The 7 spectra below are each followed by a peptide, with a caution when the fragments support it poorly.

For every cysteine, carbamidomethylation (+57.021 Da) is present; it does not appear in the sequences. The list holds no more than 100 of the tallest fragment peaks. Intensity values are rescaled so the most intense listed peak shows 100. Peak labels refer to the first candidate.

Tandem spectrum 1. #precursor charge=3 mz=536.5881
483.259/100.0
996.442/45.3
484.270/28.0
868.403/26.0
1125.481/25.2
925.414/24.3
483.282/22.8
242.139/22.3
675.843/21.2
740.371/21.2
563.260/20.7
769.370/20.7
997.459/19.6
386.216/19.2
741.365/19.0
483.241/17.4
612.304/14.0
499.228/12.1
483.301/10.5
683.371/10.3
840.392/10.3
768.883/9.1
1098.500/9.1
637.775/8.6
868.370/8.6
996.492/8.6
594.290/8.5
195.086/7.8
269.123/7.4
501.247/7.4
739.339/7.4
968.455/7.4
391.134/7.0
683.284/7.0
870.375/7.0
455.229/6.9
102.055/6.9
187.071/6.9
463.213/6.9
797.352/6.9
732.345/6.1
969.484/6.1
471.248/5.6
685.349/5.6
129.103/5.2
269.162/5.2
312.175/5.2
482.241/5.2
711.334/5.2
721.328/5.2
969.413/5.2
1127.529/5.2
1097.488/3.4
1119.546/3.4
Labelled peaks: y4 = 386.216; y5 +P = 483.259; y5^2 = 242.139; y6 +E = 612.304; y8 +GA = 740.371; b8 = 739.339; b9 +E = 868.403; b10 +G = 925.414; b10^2 = 463.213; b11 +A = 996.442; b12 +E = 1125.481; b12^2 = 563.260; y6-H2O = 594.290; b8-H2O = 721.328; a9 = 840.392; a11 = 968.455; int. GE = 187.071; int. PNG = 269.123; E immonium = 102.055
First choice: AGEGRPNGEGAEPGPGR - 90%
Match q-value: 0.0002 | Order not shown by the fragments: A1-G8, G14-R17

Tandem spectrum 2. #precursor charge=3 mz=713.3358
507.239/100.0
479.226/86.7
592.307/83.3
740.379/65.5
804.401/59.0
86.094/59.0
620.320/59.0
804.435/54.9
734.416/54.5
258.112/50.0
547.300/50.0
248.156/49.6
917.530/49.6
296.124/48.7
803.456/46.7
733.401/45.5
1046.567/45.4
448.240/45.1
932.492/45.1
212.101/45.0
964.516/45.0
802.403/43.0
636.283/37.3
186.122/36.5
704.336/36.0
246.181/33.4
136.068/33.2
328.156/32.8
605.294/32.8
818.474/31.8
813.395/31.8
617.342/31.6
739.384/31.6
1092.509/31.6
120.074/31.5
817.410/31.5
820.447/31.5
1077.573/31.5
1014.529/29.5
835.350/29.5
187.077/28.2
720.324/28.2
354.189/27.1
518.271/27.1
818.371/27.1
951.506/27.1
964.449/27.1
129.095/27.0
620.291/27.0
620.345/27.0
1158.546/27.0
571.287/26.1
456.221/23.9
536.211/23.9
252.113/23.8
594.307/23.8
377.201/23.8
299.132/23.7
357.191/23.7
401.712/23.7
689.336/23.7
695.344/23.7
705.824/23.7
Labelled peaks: y2 +TK = 248.156; y3 +E = 377.201; y4 +A = 448.240; y5 +V = 547.300; y6 +W = 733.401; y7 +A = 804.435; y9 +EL = 1046.567; b7 = 835.350; L/I immonium = 86.094
First choice: SQQYEQAADAELAWVAETK - 90%
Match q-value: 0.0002 | Order not shown by the fragments: S1-A7, A8-A10, E11-L12, T18-K19

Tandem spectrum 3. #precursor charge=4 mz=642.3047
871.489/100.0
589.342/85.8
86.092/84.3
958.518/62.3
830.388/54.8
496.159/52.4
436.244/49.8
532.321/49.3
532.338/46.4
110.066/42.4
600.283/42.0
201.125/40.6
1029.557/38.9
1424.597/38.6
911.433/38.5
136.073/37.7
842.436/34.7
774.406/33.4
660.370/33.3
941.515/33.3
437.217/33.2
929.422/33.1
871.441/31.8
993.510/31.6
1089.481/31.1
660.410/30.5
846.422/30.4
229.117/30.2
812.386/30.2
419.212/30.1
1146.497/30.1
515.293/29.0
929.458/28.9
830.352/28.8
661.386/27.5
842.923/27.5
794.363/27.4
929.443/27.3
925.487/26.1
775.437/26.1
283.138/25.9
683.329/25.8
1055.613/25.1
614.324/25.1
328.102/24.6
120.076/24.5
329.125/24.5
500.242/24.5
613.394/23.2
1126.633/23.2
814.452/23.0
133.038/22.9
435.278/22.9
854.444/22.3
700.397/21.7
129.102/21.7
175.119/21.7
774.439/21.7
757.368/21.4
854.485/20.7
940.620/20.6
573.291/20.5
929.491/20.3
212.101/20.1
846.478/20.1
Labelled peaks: y1 +R = 175.119; y3 +LF = 435.278; y4 +P = 532.321; y5 +G = 589.342; y6 +A = 660.370; y7 +N = 774.439; y8 +P = 871.489; y8^2 = 436.244; y9 +S = 958.518; y10 +A = 1029.557; b4 = 437.217; b5 +Y = 600.283; b7 +TE = 830.352; b8 +V = 929.443; b9 +C = 1089.481; b10 +G = 1146.497; b12 +YD = 1424.597; y4-NH3 = 515.293; y8-NH3 = 854.444; b4-H2O = 419.212; b6-H2O = 683.329; b8-H2O = 911.433; Y immonium = 136.073
First choice: EGLHYTEVCGYDIASPNAGPLFR - 99%
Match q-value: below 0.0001 | Order not shown by the fragments: E1-H4, T6-E7, Y11-D12, L21-F22

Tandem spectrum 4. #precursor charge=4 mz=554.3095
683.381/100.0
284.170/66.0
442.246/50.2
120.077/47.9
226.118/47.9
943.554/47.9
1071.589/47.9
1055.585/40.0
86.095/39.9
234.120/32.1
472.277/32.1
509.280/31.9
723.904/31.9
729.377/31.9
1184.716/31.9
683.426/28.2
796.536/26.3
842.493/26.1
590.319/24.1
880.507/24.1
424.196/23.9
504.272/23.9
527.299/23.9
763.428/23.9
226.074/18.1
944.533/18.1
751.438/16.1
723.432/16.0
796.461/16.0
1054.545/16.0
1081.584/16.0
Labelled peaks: y2 +HK = 284.170; y4 +SA = 442.246; y6 +LQ = 683.381; y7 +L = 796.461; y8 +F = 943.554; y8^2 = 472.277; y9 +Q = 1071.589; y9-H2O^2 = 527.299; b5-H2O = 509.280; int. PQ = 226.118; L/I immonium = 86.095
First choice: TSIPQLENFIQFLLQSAHK - 90%
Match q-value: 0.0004 | Order not shown by the fragments: T1-I10, L14-Q15, S16-A17, H18-K19

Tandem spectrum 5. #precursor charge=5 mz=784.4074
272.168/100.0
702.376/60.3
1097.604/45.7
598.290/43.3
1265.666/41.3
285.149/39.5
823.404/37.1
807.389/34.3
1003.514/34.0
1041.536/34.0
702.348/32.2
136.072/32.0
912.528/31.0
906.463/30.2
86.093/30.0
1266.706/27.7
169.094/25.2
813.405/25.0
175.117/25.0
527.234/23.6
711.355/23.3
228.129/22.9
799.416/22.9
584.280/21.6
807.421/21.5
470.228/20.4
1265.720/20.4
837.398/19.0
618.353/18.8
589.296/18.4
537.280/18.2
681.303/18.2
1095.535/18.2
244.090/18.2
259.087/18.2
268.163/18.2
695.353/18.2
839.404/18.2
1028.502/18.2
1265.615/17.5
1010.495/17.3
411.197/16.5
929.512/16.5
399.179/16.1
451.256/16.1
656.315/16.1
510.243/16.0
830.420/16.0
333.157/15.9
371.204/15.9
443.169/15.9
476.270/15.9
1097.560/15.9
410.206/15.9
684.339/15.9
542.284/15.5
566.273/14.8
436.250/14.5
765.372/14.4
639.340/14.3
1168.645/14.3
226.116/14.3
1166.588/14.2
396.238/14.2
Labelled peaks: y4 = 476.270; y6 +PE = 702.376; y7 +Q = 830.420; y8 +V = 929.512; y10 +PA = 1097.604; y11 +A = 1168.645; y12 +P = 1265.666; b11 = 1028.502; b17^2 = 813.405; b4-H2O = 411.197; b9-NH3 = 839.404; b10-H2O^2 = 470.228; b11-H2O = 1010.495; int. PTEAAQ = 598.290
First choice: QKGDTPASATAPTEAAQIISAAGDTLSVPAPAVQPEESLK - 60%

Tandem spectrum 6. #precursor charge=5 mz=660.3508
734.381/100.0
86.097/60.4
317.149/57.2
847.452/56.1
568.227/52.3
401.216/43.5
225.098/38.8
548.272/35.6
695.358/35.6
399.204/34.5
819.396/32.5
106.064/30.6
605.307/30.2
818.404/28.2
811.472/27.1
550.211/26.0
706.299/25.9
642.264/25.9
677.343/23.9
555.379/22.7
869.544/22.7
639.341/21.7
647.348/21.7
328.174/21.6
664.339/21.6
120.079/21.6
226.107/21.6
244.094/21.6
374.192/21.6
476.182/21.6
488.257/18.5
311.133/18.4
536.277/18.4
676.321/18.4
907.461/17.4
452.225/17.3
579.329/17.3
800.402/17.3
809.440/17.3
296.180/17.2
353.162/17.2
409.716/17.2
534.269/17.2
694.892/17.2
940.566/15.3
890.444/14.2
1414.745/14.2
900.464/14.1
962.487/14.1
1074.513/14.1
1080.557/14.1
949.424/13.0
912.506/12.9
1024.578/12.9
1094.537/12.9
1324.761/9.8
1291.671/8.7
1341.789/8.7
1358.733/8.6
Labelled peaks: y3 +PER = 401.216; y4 +F = 548.272; y5 +V = 647.348; y6 +S = 734.381; y7 +L = 847.452; y12^2 = 694.892; b7 = 534.269; b8 +A = 605.307; b11 +AAA = 818.404; b13 +QQ = 1074.513; b17 = 1414.745; y18-NH3^2 = 962.487; b11-H2O = 800.402; int. GPPF = 399.204; L/I immonium = 86.097; F immonium = 120.079
First choice: GPPGPGAAAAAQQLGLGPPFPGPPFSILSVFPER - 90%
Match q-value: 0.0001 | Order not shown by the fragments: G1-A7, L14-G17, P18-G22, P23-I27, P32-R34

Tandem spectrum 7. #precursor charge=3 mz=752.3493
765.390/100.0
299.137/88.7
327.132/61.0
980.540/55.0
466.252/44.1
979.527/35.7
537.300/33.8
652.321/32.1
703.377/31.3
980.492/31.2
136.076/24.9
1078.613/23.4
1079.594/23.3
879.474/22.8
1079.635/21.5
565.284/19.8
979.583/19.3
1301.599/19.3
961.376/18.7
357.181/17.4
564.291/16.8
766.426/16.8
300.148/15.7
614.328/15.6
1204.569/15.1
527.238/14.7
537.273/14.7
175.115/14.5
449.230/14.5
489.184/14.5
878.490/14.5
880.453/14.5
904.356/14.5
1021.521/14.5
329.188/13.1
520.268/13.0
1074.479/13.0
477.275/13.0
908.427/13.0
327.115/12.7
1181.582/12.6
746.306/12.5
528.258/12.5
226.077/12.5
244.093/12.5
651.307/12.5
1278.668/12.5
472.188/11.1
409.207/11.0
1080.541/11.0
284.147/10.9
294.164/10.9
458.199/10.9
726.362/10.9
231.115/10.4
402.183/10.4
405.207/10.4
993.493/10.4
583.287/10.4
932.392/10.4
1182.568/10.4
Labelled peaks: y6 = 652.321; y7 +L = 765.390; y9 +LD = 993.493; y10 +S = 1080.541; y11 +T = 1181.582; b4 = 489.184; b8 = 904.356; b9 +G = 961.376; b10 +L = 1074.479; b9-H2O^2 = 472.188
First choice: GRCDEQASGLTSLDLTTSSEK - 90%
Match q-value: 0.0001 | Order not shown by the fragments: G1-D4, E5-S8, L13-D14, T16-K21

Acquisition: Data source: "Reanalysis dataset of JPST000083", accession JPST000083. The sample was obtained from Homo sapiens. Digestion protease: trypsin. Acquisition instrument: TripleTOF 5600.